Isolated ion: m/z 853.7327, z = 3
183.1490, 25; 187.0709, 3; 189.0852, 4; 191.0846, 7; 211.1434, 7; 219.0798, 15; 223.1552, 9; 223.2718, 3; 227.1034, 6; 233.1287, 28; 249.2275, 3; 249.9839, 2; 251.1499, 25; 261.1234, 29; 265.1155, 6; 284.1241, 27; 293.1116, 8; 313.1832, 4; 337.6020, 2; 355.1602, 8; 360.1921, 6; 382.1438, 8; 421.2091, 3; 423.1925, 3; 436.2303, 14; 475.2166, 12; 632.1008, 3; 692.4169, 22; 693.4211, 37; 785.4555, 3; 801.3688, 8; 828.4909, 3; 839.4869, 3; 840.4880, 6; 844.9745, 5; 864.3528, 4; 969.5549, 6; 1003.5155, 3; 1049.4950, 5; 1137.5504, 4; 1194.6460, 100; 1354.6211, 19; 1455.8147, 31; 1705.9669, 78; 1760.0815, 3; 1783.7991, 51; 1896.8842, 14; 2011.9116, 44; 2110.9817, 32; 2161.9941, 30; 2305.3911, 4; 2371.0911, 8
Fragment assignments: 436.2303 y3, 1783.7991 y15, 1896.8842 y16, 2011.9116 y17, 2110.9817 y18, 2371.0911 y20, 189.0852 b2, 360.1921 int(PYV), 475.2166 int(PYVD)
Ranked matches:
1. TSPYVDLGFEENRTSPNTDFNR	90%
Modifications: none
Precursor mass error: +3.5 ppm
Share of listed intensity explained: 23%
Bond coverage: 6 of 21
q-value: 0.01
From protein: Putative dihydroorotate dehydrogenase (NVIE_028390, A0A060HNR5)
Organism: Nitrososphaera viennensis
Order not shown by the fragments: T1-S2, P3-Y4, G8-D19, F20-R22

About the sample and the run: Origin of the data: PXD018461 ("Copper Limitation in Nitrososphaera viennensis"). Organism: Nitrososphaera viennensis EN76. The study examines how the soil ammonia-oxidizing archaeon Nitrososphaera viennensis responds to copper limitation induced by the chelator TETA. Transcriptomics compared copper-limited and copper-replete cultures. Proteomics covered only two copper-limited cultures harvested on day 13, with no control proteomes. Experimental condition: strain: EN76; material: cells; treatment: copper limitation (TETA chelator); time: 13 days; extract: TRIzol protein extract. The proteins underwent trypsin digestion. Instrument | Q Exactive Plus. Peaks come from MaxQuant's processed lists, in which most multiply charged fragments are given as 1+.